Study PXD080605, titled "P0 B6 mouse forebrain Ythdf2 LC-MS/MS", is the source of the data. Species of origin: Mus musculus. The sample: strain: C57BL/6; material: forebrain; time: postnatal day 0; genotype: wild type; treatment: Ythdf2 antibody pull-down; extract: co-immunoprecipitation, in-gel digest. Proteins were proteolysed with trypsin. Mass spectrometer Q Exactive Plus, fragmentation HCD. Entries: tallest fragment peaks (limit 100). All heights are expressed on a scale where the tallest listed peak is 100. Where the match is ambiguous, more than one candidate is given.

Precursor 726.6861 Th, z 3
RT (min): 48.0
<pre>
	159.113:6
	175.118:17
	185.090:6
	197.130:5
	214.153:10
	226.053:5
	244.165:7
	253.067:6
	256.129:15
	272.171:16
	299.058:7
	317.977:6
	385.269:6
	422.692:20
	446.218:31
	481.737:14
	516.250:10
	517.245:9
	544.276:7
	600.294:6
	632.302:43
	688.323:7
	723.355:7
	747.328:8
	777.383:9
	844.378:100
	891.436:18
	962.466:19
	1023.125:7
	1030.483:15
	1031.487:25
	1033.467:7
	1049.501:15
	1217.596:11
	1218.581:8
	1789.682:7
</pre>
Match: [Carbamidomethyl]-ALRTDYNASVSVPDSSGPER
Posterior probability: 30%
Could also be: -
Observed mass: 2177.036 Da
Peak labels:
y1 175.12
internal VP 197.13
a2 214.15
y8++ 422.69
b7++ 446.22
b8++ 481.74
b9-H2O++ 516.25
y6 632.30
y7 747.33
b6 777.38
y8 844.38
b7 891.44
b8 962.47
y10 1030.48
b9-H2O 1031.49
b9 1049.50
b11-H2O 1217.60
b11-NH3 1218.58